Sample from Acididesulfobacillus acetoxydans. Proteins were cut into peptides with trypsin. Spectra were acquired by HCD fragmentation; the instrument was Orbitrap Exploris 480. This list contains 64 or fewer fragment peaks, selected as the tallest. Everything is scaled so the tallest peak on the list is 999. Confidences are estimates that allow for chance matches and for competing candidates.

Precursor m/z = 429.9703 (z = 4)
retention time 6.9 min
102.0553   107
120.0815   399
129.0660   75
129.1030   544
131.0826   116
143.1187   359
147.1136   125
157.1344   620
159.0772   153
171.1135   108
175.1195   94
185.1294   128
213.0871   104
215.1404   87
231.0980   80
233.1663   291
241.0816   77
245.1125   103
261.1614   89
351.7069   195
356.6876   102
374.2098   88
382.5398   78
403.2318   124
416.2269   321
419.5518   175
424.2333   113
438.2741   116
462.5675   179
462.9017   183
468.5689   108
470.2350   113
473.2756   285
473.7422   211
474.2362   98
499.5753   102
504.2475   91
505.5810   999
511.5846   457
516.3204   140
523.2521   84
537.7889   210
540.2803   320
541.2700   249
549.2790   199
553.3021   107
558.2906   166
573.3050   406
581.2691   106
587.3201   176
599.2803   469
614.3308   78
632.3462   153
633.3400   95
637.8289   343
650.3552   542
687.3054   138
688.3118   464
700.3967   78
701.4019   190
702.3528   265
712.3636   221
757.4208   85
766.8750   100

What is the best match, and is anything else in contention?
1) ALEEEAKDEGRKEGR, probability 0.99

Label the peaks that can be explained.
y1 175.12 | y6 2+ 351.71 | y7 2+ 416.23 | y8 2+ 473.74 | y9 2+ 537.79 | y10 2+ 573.31 | y10 3+ 382.54 | y11 2+ 637.83 | y12 2+ 702.35 | y12 3+ 468.57 | y13 2+ 766.88 | y13 3+ 511.58 | y14 3+ 549.28 | b2 185.13 | a2 157.13 | E immonium 102.06
Probably co-isolated: TGLNPQTK (2+), giving y1 147.11 | b2 159.08 | y4 473.28 | y5 587.32 | b7 712.36 | y7 757.42